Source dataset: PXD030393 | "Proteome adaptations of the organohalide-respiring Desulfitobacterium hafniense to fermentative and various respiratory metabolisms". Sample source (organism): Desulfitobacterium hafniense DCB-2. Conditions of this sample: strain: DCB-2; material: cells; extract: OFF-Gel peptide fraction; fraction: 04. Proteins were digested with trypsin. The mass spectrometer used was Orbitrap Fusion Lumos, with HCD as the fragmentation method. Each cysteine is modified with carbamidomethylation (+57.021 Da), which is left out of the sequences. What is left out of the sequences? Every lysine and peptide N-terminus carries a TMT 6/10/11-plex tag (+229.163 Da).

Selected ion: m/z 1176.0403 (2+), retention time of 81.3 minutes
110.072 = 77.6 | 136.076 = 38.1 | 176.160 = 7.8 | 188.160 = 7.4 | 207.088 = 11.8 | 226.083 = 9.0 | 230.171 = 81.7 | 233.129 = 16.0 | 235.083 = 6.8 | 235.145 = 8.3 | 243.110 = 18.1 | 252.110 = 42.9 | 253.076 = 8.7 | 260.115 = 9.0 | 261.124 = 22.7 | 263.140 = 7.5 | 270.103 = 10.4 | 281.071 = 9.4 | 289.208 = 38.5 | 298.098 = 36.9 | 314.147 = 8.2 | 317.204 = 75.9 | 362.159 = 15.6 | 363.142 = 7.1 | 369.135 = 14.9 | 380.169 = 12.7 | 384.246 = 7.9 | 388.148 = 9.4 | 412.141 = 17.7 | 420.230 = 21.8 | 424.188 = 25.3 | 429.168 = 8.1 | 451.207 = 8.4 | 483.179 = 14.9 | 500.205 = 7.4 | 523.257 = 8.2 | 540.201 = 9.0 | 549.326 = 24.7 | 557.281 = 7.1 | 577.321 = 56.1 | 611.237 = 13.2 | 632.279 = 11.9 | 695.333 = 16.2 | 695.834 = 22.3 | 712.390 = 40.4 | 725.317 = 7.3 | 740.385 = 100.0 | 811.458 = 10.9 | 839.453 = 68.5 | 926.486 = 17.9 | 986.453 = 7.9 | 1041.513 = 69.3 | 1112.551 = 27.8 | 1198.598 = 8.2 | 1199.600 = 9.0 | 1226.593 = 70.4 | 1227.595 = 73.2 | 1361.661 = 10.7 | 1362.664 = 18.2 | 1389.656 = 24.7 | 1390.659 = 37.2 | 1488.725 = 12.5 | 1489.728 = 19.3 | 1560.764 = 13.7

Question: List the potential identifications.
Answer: SPYYVSDANYVACHNQAY, near certain

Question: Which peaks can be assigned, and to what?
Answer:
m/z 632.279: y5+
m/z 317.204: b1+
m/z 577.321: b3+
m/z 740.385: b4+
m/z 839.453: b5+
m/z 926.486: b6+
m/z 1041.513: b7+
m/z 1112.551: b8+
m/z 1226.593: b9+
m/z 1389.656: b10+
m/z 1488.725: b11+
m/z 289.208: a1+
m/z 549.326: a3+
m/z 712.390: a4+
m/z 811.458: a5+
m/z 1198.598: a9+
m/z 1361.661: a10+
m/z 233.129: internal PY-CO
m/z 235.145: internal YV-CO
m/z 243.110: internal NQ
m/z 252.110: internal HN
m/z 261.124: internal PY
m/z 263.140: internal YV
m/z 270.103: internal CH-CO
m/z 298.098: internal CH
m/z 314.147: internal NQA
m/z 369.135: internal ACH
m/z 380.169: internal HNQ
m/z 388.148: internal SDAN
m/z 412.141: internal CHN
m/z 424.188: internal PYY
m/z 451.207: internal HNQA
m/z 483.179: internal ACHN
m/z 523.257: internal PYYV
m/z 540.201: internal CHNQ
m/z 725.317: internal PYYVSD
m/z 110.072: imm. H
m/z 136.076: imm. Y
m/z 230.171: intact tag
m/z 1199.600: a9+ isotope
m/z 1227.595: b9+ isotope
m/z 1390.659: b10+ isotope
m/z 1489.728: b11+ isotope

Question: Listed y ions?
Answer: y5.

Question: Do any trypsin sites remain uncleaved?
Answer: There are none.

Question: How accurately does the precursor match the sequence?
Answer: Calculated m/z: 1176.0336; error: +5.7 ppm.